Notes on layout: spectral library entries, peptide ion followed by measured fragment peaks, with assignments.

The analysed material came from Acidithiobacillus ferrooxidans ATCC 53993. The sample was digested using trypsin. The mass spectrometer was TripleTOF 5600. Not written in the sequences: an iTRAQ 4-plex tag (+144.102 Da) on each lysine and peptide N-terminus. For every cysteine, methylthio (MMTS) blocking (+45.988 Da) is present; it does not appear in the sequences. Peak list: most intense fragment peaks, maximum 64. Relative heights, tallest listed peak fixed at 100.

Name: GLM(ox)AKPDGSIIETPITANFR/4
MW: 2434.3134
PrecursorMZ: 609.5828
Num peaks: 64
110.070 25
120.080 15 immonium F
145.111 23 cleaved tag
175.120 26 y(1)
183.150 17
202.134 15 b(1)
228.156 18
262.138 17
291.217 25
301.198 17
315.214 24 b(2)
330.175 15
331.178 16
339.152 15
371.217 16
385.188 14
398.256 13
399.212 16
402.176 16
404.255 14
427.242 17
436.238 21 y(3)
444.231 19 b(3)-H2O
462.230 20
473.251 16
477.283 30
501.304 17
507.266 31 y(4)
509.278 36 b(7)++
518.330 20
540.305 20
564.302 18
569.333 14
575.278 16
577.250 29
592.344 17
597.384 27
615.334 14
661.380 19
694.374 14
721.397 55 y(6)
741.469 29
746.413 18
800.419 28
805.466 28
818.449 100 y(7)
919.504 17 y(8)
953.562 16 b(7)-CH4SO
1048.512 14
1069.591 24
1073.600 15
1079.609 13
1097.609 20
1125.519 16
1133.624 38 a(9)
1143.599 41 b(9)-H2O
1161.607 74
1161.611 17 b(9)
1181.611 17
1209.671 23
1246.705 30 a(10)
1256.688 18 b(10)-H2O
1274.699 26 b(10)
1515.800 17 y(14)-H2O
ID confidence: 0.99

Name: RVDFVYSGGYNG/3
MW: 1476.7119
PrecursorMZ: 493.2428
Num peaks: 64
110.027 7
110.075 7
119.049 7
120.078 8 immonium F
136.076 98 immonium Y
145.111 10 cleaved tag
156.031 5
173.058 6 y(2)-NH3
175.118 10
228.164 7
229.120 6
233.111 6
245.135 6
246.160 5
247.133 6
284.169 6
291.221 11
294.164 5
362.228 8
373.185 6
381.224 11 b(5)++
383.234 5
384.218 5
400.283 5 b(2)
402.219 5
403.192 5
417.308 5
443.323 8
444.260 9
448.242 7
485.279 6
498.282 20 b(3)-NH3
513.313 14
515.306 100 b(3)
529.322 8
545.305 4
563.287 5 b(9)++
601.405 8
604.286 5
617.355 7
634.377 15
645.350 19 b(4)-NH3
661.379 5
662.370 14
662.378 59 b(4)
697.405 6
713.401 5
715.423 6
721.362 6
733.452 14 a(5)
733.454 38
743.418 5 b(5)-H2O
744.409 9 b(5)-NH3
760.456 5
761.448 54 b(5)
879.431 5
896.510 18 a(6)
924.513 14 b(6)
993.526 11 b(7)-H2O
1050.543 8 b(8)-H2O
1068.573 8 b(8)
1068.579 5
1097.588 14 a(9)
1125.587 17 b(9)
ID confidence: 0.99

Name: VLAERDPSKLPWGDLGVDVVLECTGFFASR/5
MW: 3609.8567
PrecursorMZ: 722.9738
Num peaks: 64
120.081 34 immonium F
145.109 20 cleaved tag
175.118 10 y(1)
215.127 10
244.166 14
245.124 11 y(2)-NH3
284.138 9 internal-PW
306.143 11 internal-TGF
333.187 13 y(3)
357.247 17
388.233 10
428.295 12 b(3)
456.183 26 internal-PWGD
457.284 10 internal-PSK
458.267 11
463.226 9 y(4)-NH3
480.254 28 y(4)
501.286 9
557.332 12 b(4)
569.282 9
570.367 15 internal-PSKL
627.322 24 y(5)
684.343 55 y(6)
685.421 21
727.398 10
739.388 12
756.481 12
785.394 35 y(7)
811.435 17 b(6)-NH3
828.459 22
828.466 55 b(6)
836.418 9
840.386 23
854.456 11
934.390 61 y(8)
983.461 9
1013.566 10
1025.563 18
1029.562 16
1045.416 13 y(9)-H2O
1063.428 38 y(9)
1140.635 10
1176.514 25 y(10)
1225.722 12
1253.731 12
1256.754 12 a(9)
1256.758 17
1284.736 26 b(9)
1369.848 26
1397.818 31
1397.829 29 b(10)
1409.741 18
1609.841 14
1680.934 16 b(12)
1708.889 11
1853.001 100 b(14)
1966.110 12 b(15)
1994.071 14
2023.090 23
2023.122 30 b(16)
2093.078 12
2237.186 51
2237.198 45 b(18)
2336.307 12 b(19)
ID confidence: 0.99

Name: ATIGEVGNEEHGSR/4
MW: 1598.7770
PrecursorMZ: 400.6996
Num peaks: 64
102.056 22 immonium E
110.071 47 immonium H
125.005 20
145.111 24 cleaved tag
175.115 22
182.972 22
183.114 16
188.150 30 a(1)
195.093 20
216.144 45 b(1)
225.963 35
243.971 37
249.094 18
269.959 28
270.952 32
287.964 53
299.184 31 b(2)-H2O
301.158 10 y(3)-H2O
302.151 11 y(3)-NH3
312.001 12
317.194 75 b(2)
319.175 80 y(3)
329.978 10
332.027 11
334.231 20
339.950 15
358.009 10
378.167 10
430.277 15 b(3)
432.225 19
439.224 14
443.198 22 y(8)++
456.229 100
456.231 16 y(4)
487.304 47 b(4)
504.184 5
507.246 6
521.224 5
522.193 5
532.199 13
539.217 8
548.365 6
550.208 6
567.236 15
569.273 6
585.280 47 y(5)
588.329 13
596.281 5
607.237 6
616.341 30 b(5)
678.311 6
695.389 11
696.316 14 y(6)-H2O
712.328 4
714.333 22
718.346 3
724.308 4
729.333 5
793.328 10
811.347 6 y(7)-NH3
828.380 5
851.357 5
868.340 5 y(8)-NH3
885.384 23 y(8)
ID confidence: 0.99

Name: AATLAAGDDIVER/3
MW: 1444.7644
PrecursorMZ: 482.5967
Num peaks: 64
110.072 37
112.088 31
120.083 45
145.109 56 cleaved tag
175.118 47 y(1)
188.148 24
216.143 40 b(1)
228.164 32
229.144 31
259.176 24
272.167 26
274.171 31
280.161 45
291.215 66
292.169 27
301.203 43
304.180 46
341.175 24
344.210 60
348.235 29
355.150 24
360.230 48 a(3)
369.186 22
370.215 100 b(3)-H2O
386.245 25
388.236 79 b(3)
403.235 40 y(3)
404.254 33
406.253 30
441.249 22
444.253 25
457.288 38
474.275 47
476.252 27
480.284 27
484.275 26
487.252 22
501.312 44 b(4)
508.288 36
516.307 61 y(4)
521.323 22
527.298 39
543.333 33
545.305 24
561.308 26
572.337 54
586.348 25
588.336 36
589.313 22
600.318 26
608.336 32
616.351 27
631.339 48 y(5)
709.379 15
725.427 12
730.402 24
746.396 22
785.400 13
803.393 48 y(7)
874.461 24
889.486 23
917.518 26
945.597 42
1227.601 20
ID confidence: 0.99